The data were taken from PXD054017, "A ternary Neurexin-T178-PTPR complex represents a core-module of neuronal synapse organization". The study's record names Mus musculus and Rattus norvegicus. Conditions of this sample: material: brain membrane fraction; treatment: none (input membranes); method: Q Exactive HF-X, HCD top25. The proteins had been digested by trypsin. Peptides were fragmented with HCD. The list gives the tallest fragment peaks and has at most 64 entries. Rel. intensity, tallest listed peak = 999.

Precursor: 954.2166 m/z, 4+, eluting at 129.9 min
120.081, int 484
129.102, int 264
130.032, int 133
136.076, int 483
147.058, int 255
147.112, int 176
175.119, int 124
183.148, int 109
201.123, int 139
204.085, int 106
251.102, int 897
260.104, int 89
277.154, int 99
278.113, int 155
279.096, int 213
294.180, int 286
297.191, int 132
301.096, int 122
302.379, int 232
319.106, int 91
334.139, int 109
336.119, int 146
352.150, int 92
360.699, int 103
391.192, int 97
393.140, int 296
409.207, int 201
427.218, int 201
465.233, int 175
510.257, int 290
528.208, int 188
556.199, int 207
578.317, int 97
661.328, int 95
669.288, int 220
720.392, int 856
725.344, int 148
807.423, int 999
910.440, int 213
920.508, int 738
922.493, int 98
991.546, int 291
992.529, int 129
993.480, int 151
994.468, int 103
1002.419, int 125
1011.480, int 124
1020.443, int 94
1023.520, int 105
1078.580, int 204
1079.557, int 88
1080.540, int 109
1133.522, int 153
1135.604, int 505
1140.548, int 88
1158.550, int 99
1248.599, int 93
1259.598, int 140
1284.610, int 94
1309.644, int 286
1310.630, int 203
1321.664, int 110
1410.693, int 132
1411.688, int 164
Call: DYGGYLSTYILPAKGENQGQTFTC[Propionamide]GSALSPITDFK (90%)
Bonds covered: 20 of 34
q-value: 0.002
Observed mass: 3812.837 Da
Order taken from the database: D1-Y2, S7-Y9, P12-F22, P30-I31
Matched peaks:
147.112	y1
294.180	y2
409.207	y3
510.257	y4
720.392	y6
360.699	y6^2
807.423	y7
920.508	y8
991.546	y9
1078.580	y10
1135.604	y11
1309.644	y12
1410.693	y13
1284.610	y24^2
279.096	b2
336.119	b3
393.140	b4
556.199	b5
669.288	b6
1020.443	b9
1133.522	b10
129.102	y1-18
277.154	y2-17
391.192	y3-18
1002.419	b9-18
251.102	a2
528.208	a5
201.123	int LS
278.113	int YGG
297.191	int PAK
301.096	int C[Propionamide]GS-18
319.106	int C[Propionamide]GS
334.139	int STY-18
352.150	int STY
427.218	int PITD
465.233	int YLST
120.081	imm(F)
136.076	imm(Y)
1310.630	y12+i
1411.688	y13+i